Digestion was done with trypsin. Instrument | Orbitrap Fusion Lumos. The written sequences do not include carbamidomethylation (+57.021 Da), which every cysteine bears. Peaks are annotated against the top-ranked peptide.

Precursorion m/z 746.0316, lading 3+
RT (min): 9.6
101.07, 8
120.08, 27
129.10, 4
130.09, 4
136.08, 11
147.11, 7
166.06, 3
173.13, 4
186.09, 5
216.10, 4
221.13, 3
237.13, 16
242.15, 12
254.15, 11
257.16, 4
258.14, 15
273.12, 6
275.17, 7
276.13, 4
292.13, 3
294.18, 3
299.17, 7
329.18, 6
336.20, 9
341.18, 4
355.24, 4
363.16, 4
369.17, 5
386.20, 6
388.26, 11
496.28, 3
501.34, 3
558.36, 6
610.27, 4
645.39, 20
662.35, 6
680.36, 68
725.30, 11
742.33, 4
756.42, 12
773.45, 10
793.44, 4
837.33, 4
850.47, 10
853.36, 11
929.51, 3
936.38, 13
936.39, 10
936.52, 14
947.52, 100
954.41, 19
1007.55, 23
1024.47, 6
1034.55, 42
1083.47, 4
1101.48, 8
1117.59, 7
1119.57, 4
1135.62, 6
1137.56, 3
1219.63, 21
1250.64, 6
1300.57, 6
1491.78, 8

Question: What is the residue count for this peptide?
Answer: A total of 20 residues.

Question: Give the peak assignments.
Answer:
y1 147.11
y2 275.17
y3 388.26
y4 501.34
y5 558.36
y6 645.39
y7 773.45
y8 936.52
y9 1007.55
y10 1135.62
b2 237.13
b3 336.20
b6 610.27
b7 725.30
b7^2 363.16
b8 853.36
b9 954.41
b10 1101.48
b12 1300.57
y1-18 129.10
y1-17 130.09
y2-18 257.16
y2-17 258.14
y7-17 756.42
y10-18 1117.59
b9-18 936.39
b10-18 1083.47
int QS 216.10
int LQ 242.15
int QSG 273.12
int FQ 276.13
int YQ 292.13
int QSGL 386.20
imm Q 101.07
imm F 120.08
imm Y 136.08

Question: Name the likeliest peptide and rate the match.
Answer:
1. VHVGGCDQTFQAYQSGLLQK [99%]

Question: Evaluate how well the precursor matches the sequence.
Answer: m/z calculated: 746.0320. Resulting error: -0.6 ppm.

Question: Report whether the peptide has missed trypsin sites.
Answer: Zero.

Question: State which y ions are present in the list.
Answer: y1, y2, y3, y4, y5, y6, y7, y8, y9 and y10.